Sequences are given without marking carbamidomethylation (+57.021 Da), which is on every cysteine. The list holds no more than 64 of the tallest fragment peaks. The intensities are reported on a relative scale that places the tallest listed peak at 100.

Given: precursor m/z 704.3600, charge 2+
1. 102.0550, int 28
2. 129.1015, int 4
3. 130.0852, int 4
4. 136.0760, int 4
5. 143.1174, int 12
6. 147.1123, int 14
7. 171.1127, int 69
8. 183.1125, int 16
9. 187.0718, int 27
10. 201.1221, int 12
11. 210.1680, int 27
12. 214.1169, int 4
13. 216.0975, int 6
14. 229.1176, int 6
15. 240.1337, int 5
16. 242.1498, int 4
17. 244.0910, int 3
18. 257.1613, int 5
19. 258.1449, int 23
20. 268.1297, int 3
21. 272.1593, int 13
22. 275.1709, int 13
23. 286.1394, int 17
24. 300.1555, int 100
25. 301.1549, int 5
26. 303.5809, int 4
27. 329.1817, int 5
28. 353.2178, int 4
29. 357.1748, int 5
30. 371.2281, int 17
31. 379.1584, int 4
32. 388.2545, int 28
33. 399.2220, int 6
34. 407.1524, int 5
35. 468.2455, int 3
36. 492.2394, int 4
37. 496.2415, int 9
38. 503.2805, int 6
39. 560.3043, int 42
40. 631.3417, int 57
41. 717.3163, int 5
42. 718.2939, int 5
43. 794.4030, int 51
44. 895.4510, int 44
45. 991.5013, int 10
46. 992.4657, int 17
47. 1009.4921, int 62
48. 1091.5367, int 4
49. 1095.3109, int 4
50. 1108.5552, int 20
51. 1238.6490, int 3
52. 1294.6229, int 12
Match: LGEVNTYAGDLQK, probability 0.99
Formula: C61H98N16O22; Monoisotopic mass: 1406.7042 Da; Intensity explained: 89%; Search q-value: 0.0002; Taxon: Homo sapiens; Residues the ladder does not order: none
Peak identities: y1 = 147.1123; y2 = 275.1709; y3 = 388.2545; y4 = 503.2805; y5 = 560.3043; y6 = 631.3417; y7 = 794.4030; y8 = 895.4510; y9 = 1009.4921; y10 = 1108.5552; y12 = 1294.6229; b2 = 171.1127; b3 = 300.1555; b4 = 399.2220; y1-H2O = 129.1015; y1-NH3 = 130.0852; y2-H2O = 257.1613; y2-NH3 = 258.1449; y3-NH3 = 371.2281; y9-NH3 = 992.4657; y10-NH3 = 1091.5367; b5-NH3 = 496.2415; a2 = 143.1174; a3 = 272.1593; int GE = 187.0718; int EV-CO = 201.1221; int VN = 214.1169; int NT = 216.0975; int EV = 229.1176; int LQ = 242.1498; int AGD = 244.0910; int GEV-H2O = 268.1297; int GEV = 286.1394; int DLQ = 357.1748; int NTY = 379.1584; int YAGD = 407.1524; imm(E) = 102.0550; imm(Y) = 136.0760

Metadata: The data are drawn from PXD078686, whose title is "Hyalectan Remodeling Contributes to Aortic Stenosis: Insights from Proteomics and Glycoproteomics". Sample source (organism): Homo sapiens. The sample: material: aortic valve leaflet; extract: 4 M guanidine hydrochloride extract (core matrisome), deglycosylated. Proteolysis: trypsin. Spectra from Q Exactive HF, fragmentation method HCD.